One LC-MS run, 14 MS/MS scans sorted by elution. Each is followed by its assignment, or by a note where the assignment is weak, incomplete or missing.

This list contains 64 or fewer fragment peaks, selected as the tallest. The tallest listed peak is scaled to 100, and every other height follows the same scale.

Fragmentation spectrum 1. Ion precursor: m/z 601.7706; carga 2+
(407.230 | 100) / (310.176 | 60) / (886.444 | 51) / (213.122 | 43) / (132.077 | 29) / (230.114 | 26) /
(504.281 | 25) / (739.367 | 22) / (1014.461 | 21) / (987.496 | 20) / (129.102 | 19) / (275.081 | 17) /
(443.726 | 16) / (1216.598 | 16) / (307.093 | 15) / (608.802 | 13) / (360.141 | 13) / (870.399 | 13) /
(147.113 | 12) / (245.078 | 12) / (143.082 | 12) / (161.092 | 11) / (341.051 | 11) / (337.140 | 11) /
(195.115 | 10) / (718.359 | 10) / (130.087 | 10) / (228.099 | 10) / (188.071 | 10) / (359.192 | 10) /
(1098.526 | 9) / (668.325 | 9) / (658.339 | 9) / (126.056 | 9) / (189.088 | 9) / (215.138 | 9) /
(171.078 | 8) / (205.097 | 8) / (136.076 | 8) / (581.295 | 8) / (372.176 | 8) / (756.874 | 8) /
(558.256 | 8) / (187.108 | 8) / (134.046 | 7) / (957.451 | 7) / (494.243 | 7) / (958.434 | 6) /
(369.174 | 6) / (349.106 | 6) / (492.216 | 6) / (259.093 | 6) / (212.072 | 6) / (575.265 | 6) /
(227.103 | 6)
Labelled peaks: 739.367: y6; 1014.461: y9; 129.102: y1-H2O; 870.399: y7; 147.113: y1; 161.092: a2; 130.087: y1-NH3; 228.099: b3-H2O; 668.325: y5; 189.088: b2; 171.078: b2-H2O; 136.076: imm. Y; 558.256: y10 2+; 957.451: y8
Potential peptides:
1) STGSMAEQYTK (very strong)

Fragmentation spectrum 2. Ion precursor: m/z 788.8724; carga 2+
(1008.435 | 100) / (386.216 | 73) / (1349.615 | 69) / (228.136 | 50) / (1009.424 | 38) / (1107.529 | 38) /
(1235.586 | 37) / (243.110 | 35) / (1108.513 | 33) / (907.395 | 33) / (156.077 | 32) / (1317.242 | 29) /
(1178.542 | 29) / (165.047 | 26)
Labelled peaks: 1008.435: y8; 386.216: y3; 1349.615: y12; 228.136: b2; 243.110: internal QN; 907.395: y7; 1178.542: y10
Potential peptides:
1) VQNGAVTW(kyn)ESDPNR (very weak)

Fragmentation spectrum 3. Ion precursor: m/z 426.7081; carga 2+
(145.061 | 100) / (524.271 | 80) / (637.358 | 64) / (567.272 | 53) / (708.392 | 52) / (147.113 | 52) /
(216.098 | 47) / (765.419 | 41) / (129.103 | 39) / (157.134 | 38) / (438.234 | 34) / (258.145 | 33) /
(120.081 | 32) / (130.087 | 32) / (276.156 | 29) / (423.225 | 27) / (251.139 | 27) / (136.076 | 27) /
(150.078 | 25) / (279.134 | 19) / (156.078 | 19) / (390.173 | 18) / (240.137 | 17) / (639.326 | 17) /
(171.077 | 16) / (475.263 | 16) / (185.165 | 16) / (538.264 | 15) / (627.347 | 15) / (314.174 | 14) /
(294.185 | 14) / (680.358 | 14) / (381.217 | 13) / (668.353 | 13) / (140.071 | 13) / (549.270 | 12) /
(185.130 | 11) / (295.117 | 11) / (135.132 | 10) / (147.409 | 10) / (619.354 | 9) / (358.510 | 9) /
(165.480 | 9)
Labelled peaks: 145.061: a2; 567.272: y5; 147.113: y1; 129.103: y1-H2O; 438.234: y4; 258.145: a3; 120.081: imm. F; 130.087: y1-NH3; 294.185: y2; 680.358: y6; 381.217: y3; 549.270: y5-H2O
Potential peptides:
1) DGLEGSFK (very strong)

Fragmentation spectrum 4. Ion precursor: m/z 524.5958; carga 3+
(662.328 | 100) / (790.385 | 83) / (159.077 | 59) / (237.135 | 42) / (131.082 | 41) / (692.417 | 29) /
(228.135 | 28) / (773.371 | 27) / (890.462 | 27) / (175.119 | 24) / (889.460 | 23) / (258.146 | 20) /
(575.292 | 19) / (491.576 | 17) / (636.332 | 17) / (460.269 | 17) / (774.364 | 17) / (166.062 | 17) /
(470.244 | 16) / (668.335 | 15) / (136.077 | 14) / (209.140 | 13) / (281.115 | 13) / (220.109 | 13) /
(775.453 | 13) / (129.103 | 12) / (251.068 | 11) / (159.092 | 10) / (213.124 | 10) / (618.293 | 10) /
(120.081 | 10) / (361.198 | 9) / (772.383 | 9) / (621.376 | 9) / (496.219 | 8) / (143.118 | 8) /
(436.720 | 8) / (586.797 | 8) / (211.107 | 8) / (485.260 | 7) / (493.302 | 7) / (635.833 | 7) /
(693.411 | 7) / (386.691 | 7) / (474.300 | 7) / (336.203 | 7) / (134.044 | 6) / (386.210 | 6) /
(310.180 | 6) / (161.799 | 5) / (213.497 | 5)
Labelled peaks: 237.135: b2; 692.417: y6; 175.119: y1; 209.140: a2; 618.293: y11 2+; 120.081: imm. F; 621.376: y5; 474.300: y4; 336.203: b3
Potential peptides:
1) VHVSDGHM(ox)AFVSLR picked at isotope +1 (moderate)

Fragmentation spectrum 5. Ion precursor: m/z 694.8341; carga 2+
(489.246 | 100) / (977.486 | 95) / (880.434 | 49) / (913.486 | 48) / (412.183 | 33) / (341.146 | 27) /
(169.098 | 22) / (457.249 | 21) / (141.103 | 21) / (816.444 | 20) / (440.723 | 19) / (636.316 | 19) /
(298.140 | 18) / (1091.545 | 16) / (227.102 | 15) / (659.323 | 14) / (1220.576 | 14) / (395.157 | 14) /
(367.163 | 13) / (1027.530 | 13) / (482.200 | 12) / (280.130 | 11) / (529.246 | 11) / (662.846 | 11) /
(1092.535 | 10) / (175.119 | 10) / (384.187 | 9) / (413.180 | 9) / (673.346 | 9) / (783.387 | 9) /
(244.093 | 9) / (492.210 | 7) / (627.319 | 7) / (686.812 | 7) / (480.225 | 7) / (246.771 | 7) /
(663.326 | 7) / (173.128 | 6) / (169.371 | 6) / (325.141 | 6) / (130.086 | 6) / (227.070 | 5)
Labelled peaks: 489.246: y9 2+; 977.486: y9; 880.434: y8; 913.486: y9-CH4SO; 412.183: b4; 341.146: internal PEN; 169.098: b2; 457.249: y9-CH4SO 2+; 141.103: a2; 816.444: y8-CH4SO; 440.723: y8 2+; 636.316: y6; 298.140: b3; 1091.545: y10; 227.102: internal PE; 659.323: y12 2+; 1220.576: y11; 395.157: b4-NH3; 1027.530: y10-CH4SO; 280.130: b3-H2O; 175.119: y1; 384.187: a4; 783.387: y7; 244.093: internal EN; 492.210: b5-NH3; 627.319: y12-CH4SO 2+; 480.225: y4
Potential peptides:
1) APENPPFGVM(ox)SAR (very strong)

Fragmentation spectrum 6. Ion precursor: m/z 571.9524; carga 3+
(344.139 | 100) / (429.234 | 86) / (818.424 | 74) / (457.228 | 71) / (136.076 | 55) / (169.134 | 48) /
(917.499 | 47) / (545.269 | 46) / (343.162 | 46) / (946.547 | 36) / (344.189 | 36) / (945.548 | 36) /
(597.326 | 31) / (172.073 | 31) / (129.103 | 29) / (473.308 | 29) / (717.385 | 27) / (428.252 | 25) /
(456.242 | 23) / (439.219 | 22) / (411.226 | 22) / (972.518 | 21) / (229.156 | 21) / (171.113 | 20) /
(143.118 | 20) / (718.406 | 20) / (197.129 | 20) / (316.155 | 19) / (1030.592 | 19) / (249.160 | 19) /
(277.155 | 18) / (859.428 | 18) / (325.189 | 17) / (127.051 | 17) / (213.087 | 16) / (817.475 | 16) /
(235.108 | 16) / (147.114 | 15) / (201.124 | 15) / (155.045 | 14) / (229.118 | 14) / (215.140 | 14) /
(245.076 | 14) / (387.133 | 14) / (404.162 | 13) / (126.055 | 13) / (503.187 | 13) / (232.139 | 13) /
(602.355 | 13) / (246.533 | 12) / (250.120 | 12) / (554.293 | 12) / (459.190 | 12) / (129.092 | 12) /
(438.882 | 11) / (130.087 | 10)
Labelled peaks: 429.234: internal LVTD; 818.424: y7; 136.076: imm. Y; 917.499: y8; 597.326: y10 2+; 172.073: b2; 129.103: y1-H2O; 473.308: y4; 717.385: y6; 1030.592: y9; 147.114: y1; 155.045: b2-NH3; 503.187: b5-NH3; 602.355: y5; 130.087: y1-NH3
Potential peptides:
1) GNNYAYLVTDEPTKK picked at isotope +1 (strong)
2) GNN(deam)YAYLVTDEPTKK (very weak)

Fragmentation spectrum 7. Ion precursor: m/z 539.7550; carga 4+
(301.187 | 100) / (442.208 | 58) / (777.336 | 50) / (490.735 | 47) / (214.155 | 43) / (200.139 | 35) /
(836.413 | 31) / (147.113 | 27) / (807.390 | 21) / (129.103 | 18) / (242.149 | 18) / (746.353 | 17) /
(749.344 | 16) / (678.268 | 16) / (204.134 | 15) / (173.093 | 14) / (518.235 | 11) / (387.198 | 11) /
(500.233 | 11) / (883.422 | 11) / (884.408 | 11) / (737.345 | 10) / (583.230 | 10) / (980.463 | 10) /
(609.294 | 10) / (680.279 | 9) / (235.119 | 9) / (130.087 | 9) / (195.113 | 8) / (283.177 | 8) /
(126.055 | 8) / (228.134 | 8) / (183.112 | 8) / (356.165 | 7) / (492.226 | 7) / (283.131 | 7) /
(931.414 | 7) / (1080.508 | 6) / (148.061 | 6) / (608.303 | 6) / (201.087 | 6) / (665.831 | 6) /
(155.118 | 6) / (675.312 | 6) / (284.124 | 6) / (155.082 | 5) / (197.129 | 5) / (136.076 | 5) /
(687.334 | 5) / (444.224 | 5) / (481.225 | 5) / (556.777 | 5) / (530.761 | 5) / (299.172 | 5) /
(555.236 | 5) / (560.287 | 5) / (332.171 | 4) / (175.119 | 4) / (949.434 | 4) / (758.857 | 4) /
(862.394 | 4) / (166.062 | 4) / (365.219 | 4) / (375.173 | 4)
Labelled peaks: 200.139: a2; 807.390: y14 2+; 387.198: y3; 609.294: y10 2+; 680.279: b7-NH3; 228.134: b2; 1080.508: y9; 665.831: y11 2+; 444.224: y11 3+; 299.172: b3; 175.119: y1; 758.857: y13 2+
Potential peptides:
1) NLAEDPGEIHDLAEQHPDR (strong)

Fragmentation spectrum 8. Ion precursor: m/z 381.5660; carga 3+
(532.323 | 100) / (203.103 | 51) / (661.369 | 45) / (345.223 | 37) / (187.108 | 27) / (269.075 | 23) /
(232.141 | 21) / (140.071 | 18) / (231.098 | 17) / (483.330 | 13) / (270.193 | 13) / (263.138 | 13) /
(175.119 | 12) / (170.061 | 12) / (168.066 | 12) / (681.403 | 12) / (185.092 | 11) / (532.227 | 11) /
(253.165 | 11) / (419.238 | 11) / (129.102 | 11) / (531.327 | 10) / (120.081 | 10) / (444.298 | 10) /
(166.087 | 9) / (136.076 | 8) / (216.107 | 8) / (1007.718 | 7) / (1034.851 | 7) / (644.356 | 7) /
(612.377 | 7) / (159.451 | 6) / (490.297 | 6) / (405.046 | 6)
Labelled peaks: 345.223: y3; 232.141: y2; 483.330: b5; 175.119: y1; 531.327: y5; 444.298: y4; 612.377: b6
Potential peptides:
1) KLIGAESVLGR (very strong)

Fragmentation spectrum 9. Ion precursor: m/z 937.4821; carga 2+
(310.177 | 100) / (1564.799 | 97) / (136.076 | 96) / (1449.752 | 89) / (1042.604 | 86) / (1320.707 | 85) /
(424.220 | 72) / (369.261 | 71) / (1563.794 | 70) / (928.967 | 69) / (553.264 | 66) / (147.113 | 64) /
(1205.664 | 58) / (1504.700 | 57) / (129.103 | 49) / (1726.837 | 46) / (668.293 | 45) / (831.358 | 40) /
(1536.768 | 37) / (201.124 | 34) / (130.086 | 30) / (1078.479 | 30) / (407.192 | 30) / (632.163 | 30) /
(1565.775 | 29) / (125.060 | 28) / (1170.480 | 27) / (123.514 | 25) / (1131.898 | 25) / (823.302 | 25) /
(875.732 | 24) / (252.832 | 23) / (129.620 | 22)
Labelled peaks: 310.177: y2; 1564.799: b13 M+1; 136.076: imm. Y; 1449.752: b12; 1042.604: b9; 1320.707: b11; 424.220: y3; 369.261: b3; 1563.794: b13; 553.264: y4; 147.113: y1; 1205.664: b10; 1504.700: y12; 129.103: y1-H2O; 1726.837: b14; 668.293: y5; 831.358: y6; 201.124: internal TV; 130.086: y1-NH3; 407.192: y3-NH3
Potential peptides:
1) VLRPVYNTVYDENYK picked at isotope +1 (very strong)

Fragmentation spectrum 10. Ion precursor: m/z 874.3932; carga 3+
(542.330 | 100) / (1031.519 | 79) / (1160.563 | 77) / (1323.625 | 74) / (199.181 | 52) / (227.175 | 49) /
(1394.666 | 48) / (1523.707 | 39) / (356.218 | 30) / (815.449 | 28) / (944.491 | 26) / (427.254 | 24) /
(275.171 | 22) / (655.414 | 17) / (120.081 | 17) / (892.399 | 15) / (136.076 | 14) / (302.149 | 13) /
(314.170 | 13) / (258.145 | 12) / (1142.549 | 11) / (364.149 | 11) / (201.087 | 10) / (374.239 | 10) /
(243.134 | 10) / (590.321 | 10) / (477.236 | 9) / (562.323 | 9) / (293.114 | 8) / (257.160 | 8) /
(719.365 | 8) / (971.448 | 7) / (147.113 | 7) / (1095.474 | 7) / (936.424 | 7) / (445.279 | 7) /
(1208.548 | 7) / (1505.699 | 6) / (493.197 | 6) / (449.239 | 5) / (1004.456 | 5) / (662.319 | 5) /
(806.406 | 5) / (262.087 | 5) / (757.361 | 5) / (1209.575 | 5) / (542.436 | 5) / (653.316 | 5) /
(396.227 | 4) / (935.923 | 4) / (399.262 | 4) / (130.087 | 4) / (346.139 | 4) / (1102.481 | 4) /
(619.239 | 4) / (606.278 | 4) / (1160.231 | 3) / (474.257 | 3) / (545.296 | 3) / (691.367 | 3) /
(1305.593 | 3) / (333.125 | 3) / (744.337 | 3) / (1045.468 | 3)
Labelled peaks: -
Potential peptides: not identified

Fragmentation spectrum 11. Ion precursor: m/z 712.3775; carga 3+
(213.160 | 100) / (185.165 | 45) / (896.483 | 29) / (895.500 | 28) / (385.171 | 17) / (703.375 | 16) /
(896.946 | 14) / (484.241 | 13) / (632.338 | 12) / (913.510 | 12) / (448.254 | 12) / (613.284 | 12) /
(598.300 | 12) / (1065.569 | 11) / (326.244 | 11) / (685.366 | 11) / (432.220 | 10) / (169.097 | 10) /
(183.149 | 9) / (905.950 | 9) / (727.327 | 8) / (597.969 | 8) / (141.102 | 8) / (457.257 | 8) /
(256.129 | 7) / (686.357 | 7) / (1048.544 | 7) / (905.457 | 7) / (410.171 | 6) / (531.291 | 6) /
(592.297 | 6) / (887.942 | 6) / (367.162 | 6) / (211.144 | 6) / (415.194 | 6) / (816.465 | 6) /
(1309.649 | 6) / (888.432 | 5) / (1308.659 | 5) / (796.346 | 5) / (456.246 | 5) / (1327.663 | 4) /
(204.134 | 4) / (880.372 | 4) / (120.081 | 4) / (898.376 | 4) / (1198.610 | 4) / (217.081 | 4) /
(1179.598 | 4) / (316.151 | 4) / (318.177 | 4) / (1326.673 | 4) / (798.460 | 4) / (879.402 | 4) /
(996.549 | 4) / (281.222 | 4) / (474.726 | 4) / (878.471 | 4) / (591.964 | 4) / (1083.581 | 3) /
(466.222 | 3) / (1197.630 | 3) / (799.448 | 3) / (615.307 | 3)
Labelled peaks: 213.160: b2; 185.165: a2; 896.483: y9-NH3; 895.500: y9-H2O; 385.171: internal PASE; 703.375: y7; 896.946: y18-NH3 2+; 484.241: internal PASEV; 632.338: y6; 913.510: y9; 448.254: y9-H2O 2+; 613.284: internal PASEVE; 1065.569: y11-H2O; 326.244: b3; 685.366: y7-H2O; 432.220: y4; 169.097: internal PA; 183.149: internal IP-CO; 905.950: y18 2+ M+1; 141.102: internal PA-CO; 457.257: y9 2+; 256.129: internal PAS; 905.457: y18 2+; 531.291: y5; 211.144: internal IP; 415.194: y4-NH3; 816.465: y8; 1309.649: y13-NH3; 1308.659: y13-H2O; 204.134: y2; 217.081: internal SE; 316.151: internal SEV; 318.177: y3; 1326.673: y13; 996.549: y10; 1083.581: y11; 1197.630: y12; 615.307: y6-NH3
Potential peptides:
1) VLIPASEVENST(-h2o)PLATVNNGK (weak)
2) VLIPASEVENS(-h2o)TPLATVNNGK (very weak)

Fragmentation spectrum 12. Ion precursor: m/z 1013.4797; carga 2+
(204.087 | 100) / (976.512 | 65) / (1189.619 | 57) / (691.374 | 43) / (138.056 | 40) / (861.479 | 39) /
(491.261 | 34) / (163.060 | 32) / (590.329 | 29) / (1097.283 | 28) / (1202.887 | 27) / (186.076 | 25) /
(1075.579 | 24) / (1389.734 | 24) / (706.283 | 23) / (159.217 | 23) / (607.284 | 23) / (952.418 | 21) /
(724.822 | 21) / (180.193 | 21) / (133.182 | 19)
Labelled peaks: 976.512: y9; 1189.619: y11; 691.374: y6; 861.479: y8; 491.261: y4; 590.329: y5; 1075.579: y10; 1389.734: y13
Potential peptides:
1) NSDGFDSLNVDGLTVTNTR picked at isotope +1 (strong)

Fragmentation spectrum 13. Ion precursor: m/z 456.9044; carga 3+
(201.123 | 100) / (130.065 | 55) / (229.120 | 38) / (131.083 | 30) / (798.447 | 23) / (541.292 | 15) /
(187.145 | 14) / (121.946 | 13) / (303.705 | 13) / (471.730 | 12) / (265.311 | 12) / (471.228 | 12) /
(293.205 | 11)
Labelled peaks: -
Potential peptides: no reliable match

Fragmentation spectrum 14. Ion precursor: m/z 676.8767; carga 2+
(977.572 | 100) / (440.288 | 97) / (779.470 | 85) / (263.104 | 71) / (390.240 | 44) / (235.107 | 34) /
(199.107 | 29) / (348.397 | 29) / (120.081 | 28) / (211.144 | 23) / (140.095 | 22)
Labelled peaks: 977.572: y9; 440.288: y4; 779.470: y7; 263.104: b2; 390.240: y7 2+; 235.107: a2; 199.107: internal PT; 120.081: imm. F; 211.144: internal LP
Potential peptides:
1) FDLPTPELPPVK (strong)

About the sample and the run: The study covers Lathyrus oleraceus and Aspergillus oryzae RIB40. Aqueous extracts of colonized peas; SDC lysis, TCEP/CAA reduction-alkylation, Lys-C/trypsin digestion, C18 cleanup; nanoLC C18 85 min gradient, Orbitrap Exploris 480 DDA HCD, technical triplicates. The sample: material: aqueous extract of colonized pea; time: 7 days; medium: whole yellow pea (solid-state fermentation). Digestion was done with trypsin. Acquired on Orbitrap Exploris 480.